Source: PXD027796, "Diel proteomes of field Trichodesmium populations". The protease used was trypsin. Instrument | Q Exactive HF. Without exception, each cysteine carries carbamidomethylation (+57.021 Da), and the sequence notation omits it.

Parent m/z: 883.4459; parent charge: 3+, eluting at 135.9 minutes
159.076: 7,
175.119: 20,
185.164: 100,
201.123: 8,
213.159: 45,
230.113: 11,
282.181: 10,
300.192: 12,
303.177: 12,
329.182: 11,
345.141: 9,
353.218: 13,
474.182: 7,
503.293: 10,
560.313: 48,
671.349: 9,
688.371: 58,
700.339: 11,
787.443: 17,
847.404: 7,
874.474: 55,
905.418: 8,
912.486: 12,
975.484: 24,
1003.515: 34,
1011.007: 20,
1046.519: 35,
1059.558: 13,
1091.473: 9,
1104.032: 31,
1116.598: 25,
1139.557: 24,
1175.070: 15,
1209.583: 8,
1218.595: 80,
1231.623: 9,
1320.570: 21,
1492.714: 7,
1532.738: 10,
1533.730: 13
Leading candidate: VVTAADAAGRFPSSSDLESVQGSIQR (99%)
Chemical formula: C111H182N34O41
Share of listed intensity explained: 64%
Backbone bonds with an ion: 19 of 25
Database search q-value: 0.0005
Order not fixed by the main ion series: V1-T3, G9-R10, S23-I24
Assigned peaks: y1 at 175.119; int VT at 201.123; b3-H2O at 282.181; b3 at 300.192; y2 at 303.177; int SIQ at 329.182; b4-H2O at 353.218; int PSSSD at 474.182; y4 at 503.293; y5 at 560.313; y6-NH3 at 671.349; y6 at 688.371; y7 at 787.443; y8 at 874.474; b10 at 912.486; y18²⁺ at 975.484; y9 at 1003.515; y19²⁺ at 1011.007; y20²⁺ at 1046.519; b11 at 1059.558; y21²⁺ at 1104.032; y10 at 1116.598; y22²⁺ at 1139.557; y23²⁺ at 1175.070; y11 at 1231.623; y14 at 1492.714; b16 at 1532.738; b16 M+1 at 1533.730